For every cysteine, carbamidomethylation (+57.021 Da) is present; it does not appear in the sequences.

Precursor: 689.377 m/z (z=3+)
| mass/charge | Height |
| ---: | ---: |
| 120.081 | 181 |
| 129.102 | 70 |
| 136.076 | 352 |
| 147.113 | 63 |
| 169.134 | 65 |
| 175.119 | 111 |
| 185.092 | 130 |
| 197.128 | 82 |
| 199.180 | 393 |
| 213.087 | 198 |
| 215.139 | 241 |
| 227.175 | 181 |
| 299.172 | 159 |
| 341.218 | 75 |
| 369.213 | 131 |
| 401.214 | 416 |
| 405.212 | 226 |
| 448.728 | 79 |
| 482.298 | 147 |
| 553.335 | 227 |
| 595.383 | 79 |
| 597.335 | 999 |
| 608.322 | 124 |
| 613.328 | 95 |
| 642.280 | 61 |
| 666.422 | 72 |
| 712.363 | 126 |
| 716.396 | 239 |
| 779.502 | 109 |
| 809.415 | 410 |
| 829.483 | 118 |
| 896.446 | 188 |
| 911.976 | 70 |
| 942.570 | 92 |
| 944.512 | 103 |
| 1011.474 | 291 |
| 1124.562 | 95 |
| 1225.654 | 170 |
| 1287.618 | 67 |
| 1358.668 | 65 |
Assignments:
| m/z | ion |
|---|---|
| 136.08 | Y immonium |
| 169.13 | PV-CO internal |
| 175.12 | y1+ |
| 185.09 | SP internal |
| 197.13 | PV internal |
| 199.18 | a2+ |
| 213.09 | PD internal |
| 227.18 | b2+ |
| 299.17 | y5++ |
| 369.21 | LPTG internal |
| 401.21 | y3+ |
| 405.21 | y7++ |
| 448.73 | y8++ |
| 482.30 | b5+ |
| 553.34 | PTGLLA internal |
| 595.38 | b6+ |
| 597.34 | y5+ |
| 712.36 | y6+ |
| 779.50 | b8+ |
| 809.42 | y7+ |
| 896.45 | y8+ |
| 942.57 | b9+ |
| 1011.47 | y9+ |
| 1124.56 | y10+ |
| 1287.62 | y11+ |
| 1358.67 | y12+ |
Suggested sequence: ILPTGLLAYLDSPDPVPER (confident)
PTMs: none; Formula: C95H152N22O29; Theoretical neutral mass: 2065.1096 Da; Matched intensity: 76%; Bond coverage: 13 of 18; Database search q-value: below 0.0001; Precursor neutral mass: 2065.109 Da; Order not shown by the fragments: P3-G5, P15-V16, P17-E18

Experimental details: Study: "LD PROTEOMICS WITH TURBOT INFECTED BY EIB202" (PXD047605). Source species: Scophthalmus maximus. Recorded for this sample: material: liver lipid droplets; time: 48 hours post-injection; treatment: PBS injection (control). The protein sample was treated with trypsin for digestion. Data were collected with HCD fragmentation on Q Exactive HF.